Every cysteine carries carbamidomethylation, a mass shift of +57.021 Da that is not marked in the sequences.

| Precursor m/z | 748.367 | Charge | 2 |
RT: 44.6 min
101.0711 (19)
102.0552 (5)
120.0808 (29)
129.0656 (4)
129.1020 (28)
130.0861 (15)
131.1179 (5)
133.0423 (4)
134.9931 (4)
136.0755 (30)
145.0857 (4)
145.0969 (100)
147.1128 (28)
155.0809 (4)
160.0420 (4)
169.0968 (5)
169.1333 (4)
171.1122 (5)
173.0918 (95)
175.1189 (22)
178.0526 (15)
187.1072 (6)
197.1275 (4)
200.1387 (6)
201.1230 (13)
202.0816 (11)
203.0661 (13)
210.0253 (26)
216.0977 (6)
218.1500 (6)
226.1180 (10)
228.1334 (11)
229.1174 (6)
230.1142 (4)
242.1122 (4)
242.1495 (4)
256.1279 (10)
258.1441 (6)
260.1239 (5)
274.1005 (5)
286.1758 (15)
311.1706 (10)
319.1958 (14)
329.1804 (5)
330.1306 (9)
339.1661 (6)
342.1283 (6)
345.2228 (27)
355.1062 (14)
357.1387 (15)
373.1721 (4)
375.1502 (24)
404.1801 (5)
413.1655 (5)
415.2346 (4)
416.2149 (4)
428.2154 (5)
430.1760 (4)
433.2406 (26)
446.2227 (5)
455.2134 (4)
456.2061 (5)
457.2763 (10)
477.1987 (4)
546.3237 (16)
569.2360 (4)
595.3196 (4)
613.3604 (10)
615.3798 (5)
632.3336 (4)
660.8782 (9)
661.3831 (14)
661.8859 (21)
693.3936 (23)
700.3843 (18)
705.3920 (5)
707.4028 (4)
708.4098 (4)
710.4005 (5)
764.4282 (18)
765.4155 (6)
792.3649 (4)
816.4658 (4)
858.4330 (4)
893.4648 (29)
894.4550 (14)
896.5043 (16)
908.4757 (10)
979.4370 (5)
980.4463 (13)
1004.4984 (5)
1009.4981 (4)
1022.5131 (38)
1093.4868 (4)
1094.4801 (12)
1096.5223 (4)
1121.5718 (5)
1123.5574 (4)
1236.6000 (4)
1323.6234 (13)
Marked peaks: 145.0969 (a2); 173.0918 (b2); 1022.5131 (y9); 893.4648 (y8); 120.0808 (F immonium); 129.1020 (y1-H2O); 147.1128 (y1); 433.2406 (y4); 375.1502 (b4); 693.3936 (y6); 764.4282 (y7); 546.3237 (y5); 130.0861 (y1-NH3); 357.1387 (b4-H2O); 319.1958 (y3); 1323.6234 (y12); 203.0661 (int SN[Deamidated]); 201.1230 (y2-NH3); 228.1334 (int IN); 311.1706 (int INT-H2O); 330.1306 (int EEA); 229.1174 (int VE); 218.1500 (y2); 200.1387 (y2-H2O); 216.0977 (int NT); 1004.4984 (y9-H2O); 1121.5718 (y10); 274.1005 (int ASN[Deamidated]); 102.0552 (E immonium); 456.2061 (b5-H2O); 260.1239 (b3); 329.1804 (int INT); 373.1721 (int ASN[Deamidated]V); 155.0809 (b2-H2O); 416.2149 (y4-NH3); 242.1122 (b3-H2O); 1236.6000 (y11); 477.1987 (int EEAF); 415.2346 (y4-H2O)
Possible identities:
1) TASN[Deamidated]VEEAFINTAK, probability 99%
PTMs: deamidation on N4 | Calculated monoisotopic mass: 1494.7202 Da | From protein: Ras-related protein Rab-2A (RAB2A, P61019) | Species: Homo sapiens | Order not shown by the fragments: T1-A2

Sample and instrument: Organism: Homo sapiens. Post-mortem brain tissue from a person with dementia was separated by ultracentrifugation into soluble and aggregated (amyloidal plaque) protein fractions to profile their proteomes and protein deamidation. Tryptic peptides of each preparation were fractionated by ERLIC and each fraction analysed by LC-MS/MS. Experimental condition: run type: fraction series; material: post-mortem brain tissue; clinical group: dementia; fraction: ERLIC fraction 06. The digestion used trypsin. Fragmented using HCD.